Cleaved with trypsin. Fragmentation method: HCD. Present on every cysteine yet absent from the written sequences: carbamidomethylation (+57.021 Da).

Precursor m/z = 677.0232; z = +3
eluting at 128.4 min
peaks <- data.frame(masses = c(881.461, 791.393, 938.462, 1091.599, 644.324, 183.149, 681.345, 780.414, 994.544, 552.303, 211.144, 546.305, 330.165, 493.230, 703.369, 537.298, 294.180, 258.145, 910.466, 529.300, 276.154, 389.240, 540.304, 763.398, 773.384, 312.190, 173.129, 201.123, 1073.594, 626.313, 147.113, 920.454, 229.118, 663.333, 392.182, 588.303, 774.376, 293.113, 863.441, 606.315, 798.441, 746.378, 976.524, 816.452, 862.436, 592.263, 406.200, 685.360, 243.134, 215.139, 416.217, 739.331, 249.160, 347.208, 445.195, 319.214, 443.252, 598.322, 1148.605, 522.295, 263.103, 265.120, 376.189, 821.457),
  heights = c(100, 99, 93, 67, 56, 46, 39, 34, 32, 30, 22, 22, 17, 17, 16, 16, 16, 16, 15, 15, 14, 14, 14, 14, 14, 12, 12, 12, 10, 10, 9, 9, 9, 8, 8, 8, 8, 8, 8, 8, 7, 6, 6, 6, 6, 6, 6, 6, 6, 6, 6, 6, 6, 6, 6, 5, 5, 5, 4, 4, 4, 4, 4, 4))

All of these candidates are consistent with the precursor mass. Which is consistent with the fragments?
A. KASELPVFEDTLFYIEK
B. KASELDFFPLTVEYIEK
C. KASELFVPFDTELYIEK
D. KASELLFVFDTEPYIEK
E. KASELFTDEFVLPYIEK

The answer is B, KASELDFFPLTVEYIEK.

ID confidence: very high
Assigned peaks:
y1: 147.113
internal-TV-CO: 173.129
internal-PL-CO: 183.149
internal-TV: 201.123
internal-PL: 211.144
internal-LT: 215.139
internal-LD: 229.118
internal-EL: 243.134
y2-H2O: 258.145
internal-DF: 263.103
internal-EY-CO: 265.120
y2: 276.154
internal-EY: 293.113
internal-PLT-H2O: 294.180
internal-PLT: 312.190
internal-SEL: 330.165
internal-LDF: 376.189
y3: 389.240
internal-VEY: 392.182
internal-EYI: 406.200
b4: 416.217
internal-LTVE: 443.252
internal-SELD: 445.195
internal-TVEY: 493.230
b5: 529.300
y9-H2O^2+: 537.298
internal-PLTVE: 540.304
y9^2+: 546.305
y4: 552.303
b6-H2O: 626.313
b6: 644.324
y5-H2O: 663.333
y5: 681.345
internal-PLTVEY: 703.369
a7: 763.398
b7-H2O: 773.384
y6: 780.414
b7: 791.393
y7: 881.461
a8: 910.466
b8-H2O: 920.454
b8: 938.462
y8: 994.544
y9-H2O: 1073.594
y9: 1091.599
b10: 1148.605